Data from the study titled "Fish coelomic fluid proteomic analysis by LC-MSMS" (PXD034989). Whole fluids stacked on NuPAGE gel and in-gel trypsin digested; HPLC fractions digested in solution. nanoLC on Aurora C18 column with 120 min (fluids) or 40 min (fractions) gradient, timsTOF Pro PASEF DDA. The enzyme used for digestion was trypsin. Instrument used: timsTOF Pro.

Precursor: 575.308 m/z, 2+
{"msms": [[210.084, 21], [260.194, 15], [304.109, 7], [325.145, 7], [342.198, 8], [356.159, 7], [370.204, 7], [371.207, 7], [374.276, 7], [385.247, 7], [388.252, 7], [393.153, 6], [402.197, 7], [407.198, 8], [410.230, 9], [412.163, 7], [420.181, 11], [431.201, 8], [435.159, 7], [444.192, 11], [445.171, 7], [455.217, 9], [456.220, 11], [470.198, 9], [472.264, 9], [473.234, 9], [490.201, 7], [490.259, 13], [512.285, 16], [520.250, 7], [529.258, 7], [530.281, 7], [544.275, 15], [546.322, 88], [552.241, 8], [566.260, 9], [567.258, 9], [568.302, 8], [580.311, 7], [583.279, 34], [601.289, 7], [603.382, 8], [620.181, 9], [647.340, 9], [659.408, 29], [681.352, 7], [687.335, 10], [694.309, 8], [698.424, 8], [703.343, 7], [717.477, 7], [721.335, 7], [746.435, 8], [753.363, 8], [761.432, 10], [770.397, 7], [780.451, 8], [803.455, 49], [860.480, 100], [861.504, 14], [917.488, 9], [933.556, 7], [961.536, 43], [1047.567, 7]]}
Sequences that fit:
1. TSTGGSLSAQLK | almost certain, 99%
Chemical formula: C47H84N14O19
Share of listed intensity explained: 41%
Backbone bonds with an ion: 8 of 11
Neutral mass: 1148.601 Da
Order not fixed by the main ion series: T1-S2, S8-A9, L11-K12
Identified fragments: 260.194 is y2, 388.252 is y3, 472.264 is y10-H2O++, 546.322 is y5, 659.408 is y6, 746.435 is y7, 803.455 is y8, 860.480 is y9, 961.536 is y10